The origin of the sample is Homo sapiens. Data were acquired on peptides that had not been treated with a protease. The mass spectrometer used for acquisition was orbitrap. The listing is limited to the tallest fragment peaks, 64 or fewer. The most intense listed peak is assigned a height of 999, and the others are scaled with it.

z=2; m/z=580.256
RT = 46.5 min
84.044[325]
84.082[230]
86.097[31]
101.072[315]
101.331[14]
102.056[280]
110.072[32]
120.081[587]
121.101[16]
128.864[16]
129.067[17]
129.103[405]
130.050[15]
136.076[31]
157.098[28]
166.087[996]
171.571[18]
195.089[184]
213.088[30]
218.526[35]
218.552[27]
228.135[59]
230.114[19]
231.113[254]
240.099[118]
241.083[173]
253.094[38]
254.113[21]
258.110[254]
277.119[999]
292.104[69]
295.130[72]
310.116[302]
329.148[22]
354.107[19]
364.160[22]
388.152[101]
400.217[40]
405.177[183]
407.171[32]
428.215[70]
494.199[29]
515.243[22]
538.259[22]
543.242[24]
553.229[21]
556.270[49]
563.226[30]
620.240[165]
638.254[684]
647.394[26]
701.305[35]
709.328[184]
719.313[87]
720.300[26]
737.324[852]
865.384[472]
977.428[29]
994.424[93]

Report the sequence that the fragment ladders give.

The precursor, m/z 580.256 with charge state 2+, has neutral mass 1158.497 Da.

b ladder, starting at 1.007 for a proton, read from the N-terminus:
b2 195.089: +194.082 = maybe G + H; order not shown
b3 310.116: +115.027 = D
b4 407.171: +97.055 = P
b5 494.199: +87.028 = S
b7 638.254: +144.055 = maybe G + S; order not shown
b8 737.324: +99.070 = V
b9 865.384: +128.060 = Q
b10 994.424: +129.040 = E
Interval from the last b ion to the full peptide (MH+ less H2O): 147.07 = F

Combined: [gap 194.082]DPS[gap 144.055]VQEF. These steps give only the mass of each gap.

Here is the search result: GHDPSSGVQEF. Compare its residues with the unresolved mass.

- GH: calculated 194.080, observed 194.082
- SG: calculated 144.053, observed 144.055
Peptide mass: 1158.494 Da (calculated).

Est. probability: 0.99
What each peak is: 277.119 y(2)-H2O | 166.087 y(1) | 737.324 b(8) | 638.254 b(7) | 120.081 F immonium | 865.384 b(9) | 129.103 internal GV-CO | 84.044 E-H2O immonium | 101.072 Q immonium | 310.116 b(3) | 102.056 E immonium | 258.110 internal QE | 709.328 a(8) | 195.089 b(2) | 405.177 y(3)-H2O | 620.240 b(7)-H2O | 240.099 internal QE-H2O | 994.424 b(10) | 719.313 b(8)-H2O | 295.130 y(2) | 428.215 internal PSSGV | 292.104 b(3)-H2O | 228.135 internal VQ | 556.270 internal PSSGVQ | 253.094 internal HD | 407.171 b(4) | 110.072 H immonium | 213.088 internal DP | 563.226 b(6)-H2O | 494.199 b(5) | 157.098 internal GV | 329.148 internal PSSG | 230.114 internal QE-CO